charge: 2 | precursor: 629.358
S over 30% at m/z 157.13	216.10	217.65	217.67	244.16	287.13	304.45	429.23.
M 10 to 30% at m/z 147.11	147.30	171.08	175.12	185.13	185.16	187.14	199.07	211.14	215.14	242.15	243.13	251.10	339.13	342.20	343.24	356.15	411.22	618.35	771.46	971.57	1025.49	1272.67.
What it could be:
1) TNASISVLEVPK (confident)
Elemental formula: C55H96N14O19 | Protein: Signal-induced proliferation-associated 1-like protein 3 (SIPA1L3, O60292) | Organism: Homo sapiens | Residues whose order the peaks leave open: T1-N2, S4-I5, S6-E9
Peak identities: 147.11 is y1, 199.07 is b2-17, 216.10 is b2, 244.16 is y2, 287.13 is b3, 343.24 is y3, 356.15 is b4-18, 429.23 is internal-SVLE, 771.46 is y7, 971.57 is y9

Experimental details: Sample organism: Homo sapiens. Sample conditions: material: cells; extract: streptavidin pull-down of biotinylated proteins. Protease used: trypsin. Instrument used: Q Exactive HF. Processing: isotope clusters collapsed and converted to charge 1; other peaks left as measured.